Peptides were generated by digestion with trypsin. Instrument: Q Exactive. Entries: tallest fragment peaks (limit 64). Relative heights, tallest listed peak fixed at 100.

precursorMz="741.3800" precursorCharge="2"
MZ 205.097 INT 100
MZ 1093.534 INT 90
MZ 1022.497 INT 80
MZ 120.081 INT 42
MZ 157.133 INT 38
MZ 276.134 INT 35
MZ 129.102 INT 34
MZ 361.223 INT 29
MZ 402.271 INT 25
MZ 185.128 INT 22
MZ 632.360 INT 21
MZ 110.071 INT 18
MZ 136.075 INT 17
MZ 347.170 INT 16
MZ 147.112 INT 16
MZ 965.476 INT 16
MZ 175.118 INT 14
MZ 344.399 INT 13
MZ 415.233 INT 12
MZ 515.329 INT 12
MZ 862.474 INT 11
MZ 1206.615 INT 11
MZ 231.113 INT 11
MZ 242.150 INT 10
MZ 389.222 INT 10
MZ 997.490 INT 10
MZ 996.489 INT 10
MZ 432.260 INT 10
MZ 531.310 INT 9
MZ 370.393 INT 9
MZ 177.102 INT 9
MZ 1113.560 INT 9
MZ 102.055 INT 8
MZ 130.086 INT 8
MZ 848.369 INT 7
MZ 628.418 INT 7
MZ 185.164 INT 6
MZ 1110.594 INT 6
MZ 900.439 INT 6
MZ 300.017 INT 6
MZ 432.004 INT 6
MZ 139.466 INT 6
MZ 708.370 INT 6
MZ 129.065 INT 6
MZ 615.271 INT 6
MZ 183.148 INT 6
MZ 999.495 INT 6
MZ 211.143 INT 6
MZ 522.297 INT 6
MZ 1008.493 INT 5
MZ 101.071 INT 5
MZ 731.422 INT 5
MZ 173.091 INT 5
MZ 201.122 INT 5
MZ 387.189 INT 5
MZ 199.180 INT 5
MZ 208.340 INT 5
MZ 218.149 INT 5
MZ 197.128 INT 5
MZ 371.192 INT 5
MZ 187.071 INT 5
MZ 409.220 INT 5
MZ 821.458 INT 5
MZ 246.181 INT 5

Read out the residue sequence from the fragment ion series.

Neutral precursor mass: 1480.745 Da, from m/z 741.3800 at charge 2+.

With water plus a proton (19.018) as the starting point, the y ladder from the C-terminus reads:
y1 147.112: +128.094 = K
y2 246.181: +99.069 = V
y? 402.271: +156.090 = a gap (could be R, or G + V, in either order)
y? 531.310: +129.039 = E
y? 632.360: +101.050 = T
y? 731.422: +99.062 = V
y? 862.474: +131.052 = M
y? 965.476: +103.002 = C
y? 1022.497: +57.021 = G
y? 1093.534: +71.037 = A
y? 1206.615: +113.081 = L/I
Last y ion to MH+: 275.14 = a gap (could be F + Q, or K + M(+15.99), in either order)

b series, N-terminal residue first, counted from a proton (1.007):
b2 205.097: +204.090 = a gap (could be F + G, in either order)
b3 276.134: +71.037 = A
b4 389.222: +113.088 = L/I

Reading, N- to C-terminus: [204.090]ALAGCMVTE[156.090]VK (unresolved stretches are given as masses). Mass does not tell L from I, so L stands for either.

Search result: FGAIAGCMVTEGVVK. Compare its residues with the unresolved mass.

The gap of 204.090 is FG, calculated 204.090.
The gap of 156.090 is GV, calculated 156.090.
Calculated mass 1480.742 Da; observed 1480.745 Da.

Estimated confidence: 99%
Fragment ions:
- 101.071: int GA-CO
- 102.055: imm E
- 120.081: imm F
- 129.065: int GA
- 129.102: y1-H2O
- 130.086: y1-NH3
- 147.112: y1
- 157.133: int AI-CO
- 177.102: a2
- 185.128: int AI
- 187.071: int EG
- 201.122: int VT
- 205.097: b2
- 242.150: int GAI
- 246.181: y2
- 276.134: b3
- 361.223: a4
- 387.189: int VTEG
- 389.222: b4
- 402.271: y4
- 531.310: y5
- 632.360: y6
- 731.422: y7
- 862.474: y8
- 965.476: y9
- 1022.497: y10
- 1093.534: y11
- 1206.615: y12